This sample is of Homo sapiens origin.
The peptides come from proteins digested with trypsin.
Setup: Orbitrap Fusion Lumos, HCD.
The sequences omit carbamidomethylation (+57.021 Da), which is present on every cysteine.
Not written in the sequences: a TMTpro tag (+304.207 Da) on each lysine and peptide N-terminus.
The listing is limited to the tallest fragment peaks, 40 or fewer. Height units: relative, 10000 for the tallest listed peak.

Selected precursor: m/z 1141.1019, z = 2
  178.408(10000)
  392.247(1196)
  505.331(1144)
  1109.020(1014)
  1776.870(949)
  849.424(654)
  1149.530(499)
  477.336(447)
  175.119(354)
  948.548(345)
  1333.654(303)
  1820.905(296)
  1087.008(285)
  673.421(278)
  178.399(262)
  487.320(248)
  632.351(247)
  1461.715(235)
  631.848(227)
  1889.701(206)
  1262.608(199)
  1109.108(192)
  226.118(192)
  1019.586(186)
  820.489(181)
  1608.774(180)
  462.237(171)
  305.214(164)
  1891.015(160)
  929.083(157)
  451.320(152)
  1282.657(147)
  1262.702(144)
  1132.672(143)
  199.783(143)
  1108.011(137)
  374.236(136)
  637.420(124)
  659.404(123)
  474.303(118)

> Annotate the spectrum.
175.119 = y1, 305.214 = tag ion, 392.247 = b1, 474.303 = y4, 477.336 = a2, 487.320 = b2-H2O, 505.331 = b2, 673.421 = b4, 820.489 = b5, 849.424 = y7, 948.548 = b6, 1019.586 = b7, 1132.672 = b8, 1149.530 = y10, 1262.608 = y11, 1333.654 = y12, 1461.715 = y13, 1608.774 = y14, 1776.870 = y16

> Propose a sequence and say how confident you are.
SIPAFQALGQDCNTSLVR - 0.99

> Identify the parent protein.
Nuclear receptor subfamily 2 group C member 2 (NR2C2, P49116), residues 403 to 420.

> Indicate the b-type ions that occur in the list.
b1, b2, b4, b5, b6, b7 and b8.

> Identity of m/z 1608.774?
The peak at m/z 1608.774 is y14: the last 14 residues (FQALGQDCNTSLVR), charge 1+.